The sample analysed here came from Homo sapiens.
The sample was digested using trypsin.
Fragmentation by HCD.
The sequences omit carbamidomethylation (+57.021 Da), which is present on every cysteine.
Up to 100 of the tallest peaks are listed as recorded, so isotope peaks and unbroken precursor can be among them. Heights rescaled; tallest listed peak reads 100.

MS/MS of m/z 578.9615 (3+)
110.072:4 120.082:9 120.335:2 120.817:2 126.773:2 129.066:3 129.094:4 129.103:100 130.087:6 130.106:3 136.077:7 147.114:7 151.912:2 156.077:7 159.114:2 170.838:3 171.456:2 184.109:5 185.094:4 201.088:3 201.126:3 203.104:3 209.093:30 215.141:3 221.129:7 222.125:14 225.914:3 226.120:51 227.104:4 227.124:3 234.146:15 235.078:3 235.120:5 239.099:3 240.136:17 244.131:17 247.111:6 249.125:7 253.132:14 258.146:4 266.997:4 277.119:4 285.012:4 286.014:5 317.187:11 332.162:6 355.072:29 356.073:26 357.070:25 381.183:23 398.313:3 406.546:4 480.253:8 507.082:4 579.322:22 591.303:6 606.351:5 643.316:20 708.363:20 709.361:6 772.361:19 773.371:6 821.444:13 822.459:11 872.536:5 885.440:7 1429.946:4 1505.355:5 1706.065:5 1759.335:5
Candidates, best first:
- DKTTFEKLEYVM[+15.9949]SK [0.99]
Mods: oxidation on M12
Molecular formula: C77H123N17O26S
Error: +4.7 ppm
Species: Homo sapiens
Observed mass: 1733.863 Da
Fragment assignments:
120.082	imm F
129.103	y1-H2O
130.087	y1-NH3
130.106	y1-H2O 13C
136.077	imm Y
147.114	y1
226.120	b2-H2O
227.104	b2-NH3
227.124	b2-H2O 13C
234.146	y2
244.131	b2
317.187	a3
381.183	y3
480.253	y4
643.316	y5
708.363	y6-CH4SO
709.361	y6-CH4SO 13C
772.361	y6
821.444	y7-CH4SO
885.440	y7